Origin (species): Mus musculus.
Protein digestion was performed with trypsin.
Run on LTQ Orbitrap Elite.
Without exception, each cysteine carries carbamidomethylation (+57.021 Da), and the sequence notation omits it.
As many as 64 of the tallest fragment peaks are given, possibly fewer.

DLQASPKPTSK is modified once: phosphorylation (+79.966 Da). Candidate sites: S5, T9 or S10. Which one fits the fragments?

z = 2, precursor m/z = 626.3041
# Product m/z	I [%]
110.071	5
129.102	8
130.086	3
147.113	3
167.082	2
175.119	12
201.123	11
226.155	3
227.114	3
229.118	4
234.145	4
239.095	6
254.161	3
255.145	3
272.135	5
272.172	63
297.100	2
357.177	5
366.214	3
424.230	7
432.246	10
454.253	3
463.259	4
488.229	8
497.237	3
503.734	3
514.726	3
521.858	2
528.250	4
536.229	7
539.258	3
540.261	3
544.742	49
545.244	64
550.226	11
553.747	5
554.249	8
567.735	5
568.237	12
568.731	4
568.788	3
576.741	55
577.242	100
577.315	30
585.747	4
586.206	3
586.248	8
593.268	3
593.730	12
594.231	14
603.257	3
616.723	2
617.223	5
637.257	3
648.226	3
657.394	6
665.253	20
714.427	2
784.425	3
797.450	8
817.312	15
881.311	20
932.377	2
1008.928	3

The modification resides on S5; written in full, DLQAS(ph)PKPTSK. Putting the modification on S5 matches y4 at 432.246 and y6 at 657.394; putting it on T9 does not. S5, not S10, is consistent with y2 at 234.145, y4 at 432.246 and y6 at 657.394.

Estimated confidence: secure, 99%
Peaks accounted for:
129.102,y1-H2O
130.086,y1-NH3
147.113,y1
201.123,a2
229.118,b2
234.145,y2
357.177,b3
432.246,y4
463.259,y9-H3PO4^2
497.237,b5-H3PO4
503.734,y9-NH3^2
544.742,b10-NH3^2
545.244,b10-NH3^2 isotope
568.788,y10^2
577.315,p-H3PO4^2
657.394,y6
797.450,y8-H3PO4